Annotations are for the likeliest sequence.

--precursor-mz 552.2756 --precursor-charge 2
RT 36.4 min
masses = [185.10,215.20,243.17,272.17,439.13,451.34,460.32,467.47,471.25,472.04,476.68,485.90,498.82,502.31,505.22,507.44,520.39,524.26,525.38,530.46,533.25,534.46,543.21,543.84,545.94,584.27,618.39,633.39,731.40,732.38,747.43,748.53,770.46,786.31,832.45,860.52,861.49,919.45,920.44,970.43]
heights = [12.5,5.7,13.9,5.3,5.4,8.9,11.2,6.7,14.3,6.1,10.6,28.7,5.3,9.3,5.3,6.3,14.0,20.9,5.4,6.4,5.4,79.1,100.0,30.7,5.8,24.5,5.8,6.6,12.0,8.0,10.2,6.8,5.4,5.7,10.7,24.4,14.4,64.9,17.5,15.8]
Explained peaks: y4 at 471.25; y5 +I at 584.27; y6 +F at 731.40; y7 +T at 832.45; y8 +S at 919.45; y8++ at 460.32; b2 +AL at 185.10; b3 +S at 272.17; b5 +TF at 520.39; b6 +I at 633.39; b7 +H at 770.46; b9 +AE at 970.43; b9++ at 485.90; y8-H2O++ at 451.34; b5-H2O at 502.31; precursor-H2O++ at 543.21; y8 isotope at 920.44
Best hit: ALSTFIHAED
Reliability: 99%
Runners-up: none close
Modifications: none
Elemental formula: C49H74N12O17
Explained intensity: 55%
Backbone bonds with an ion: 7 of 9
Residues whose order the peaks leave open: A1-L2, A8-E9

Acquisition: Recorded for this sample: run type: standard; material: synthetic tryptic peptide pool. Note that the data were acquired on Orbitrap Fusion ETD with CID fragmentation. Expect fragment mass errors of up to 0.5 m/z. The peptides are synthetic standards.